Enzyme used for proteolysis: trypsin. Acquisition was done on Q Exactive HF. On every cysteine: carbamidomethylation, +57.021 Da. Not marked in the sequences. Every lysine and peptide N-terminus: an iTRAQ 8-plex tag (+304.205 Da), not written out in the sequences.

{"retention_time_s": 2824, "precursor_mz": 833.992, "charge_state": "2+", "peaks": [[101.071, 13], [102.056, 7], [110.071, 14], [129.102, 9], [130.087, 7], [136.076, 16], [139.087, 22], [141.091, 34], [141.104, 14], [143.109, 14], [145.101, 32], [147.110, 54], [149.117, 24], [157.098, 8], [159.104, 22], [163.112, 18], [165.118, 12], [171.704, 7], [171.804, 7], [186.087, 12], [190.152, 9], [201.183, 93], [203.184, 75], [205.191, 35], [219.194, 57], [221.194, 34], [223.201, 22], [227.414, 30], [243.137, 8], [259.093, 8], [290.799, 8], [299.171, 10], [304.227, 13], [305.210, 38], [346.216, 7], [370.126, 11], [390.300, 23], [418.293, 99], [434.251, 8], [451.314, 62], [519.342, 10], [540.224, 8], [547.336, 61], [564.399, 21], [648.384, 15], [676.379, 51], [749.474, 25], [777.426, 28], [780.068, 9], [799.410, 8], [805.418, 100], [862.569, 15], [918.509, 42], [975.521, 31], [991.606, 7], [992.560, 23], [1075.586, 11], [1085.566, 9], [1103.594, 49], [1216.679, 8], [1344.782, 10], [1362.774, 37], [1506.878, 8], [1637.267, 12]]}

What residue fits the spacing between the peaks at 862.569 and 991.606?
The spacing of 129.037 matches glutamate (E), whose residue mass is 129.043.

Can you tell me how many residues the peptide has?
9 residues.

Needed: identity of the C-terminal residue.
K, lysine.

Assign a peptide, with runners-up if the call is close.
1) LEEELGQLK (confidence 99%)

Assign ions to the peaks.
101.071 imm(Q), 102.056 imm(E), 299.171 int(LGQ), 305.210 cleaved tag, 390.300 a1, 418.293 b1, 451.314 y1, 519.342 a2, 547.336 b2, 564.399 y2, 648.384 a3, 676.379 b3, 749.474 y4, 777.426 a4, 805.418 b4, 862.569 y5, 918.509 b5, 975.521 b6, 991.606 y6, 1075.586 a7, 1085.566 b7-H2O, 1103.594 b7, 1216.679 b8

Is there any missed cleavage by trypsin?
None.

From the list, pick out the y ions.
y1, y2, y4, y5 and y6.

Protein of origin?
Cytoskeleton associated protein 4 (CKAP4, A0A452FAH1), residues 363 to 371; the same sequence is also encoded elsewhere (other genes: 1).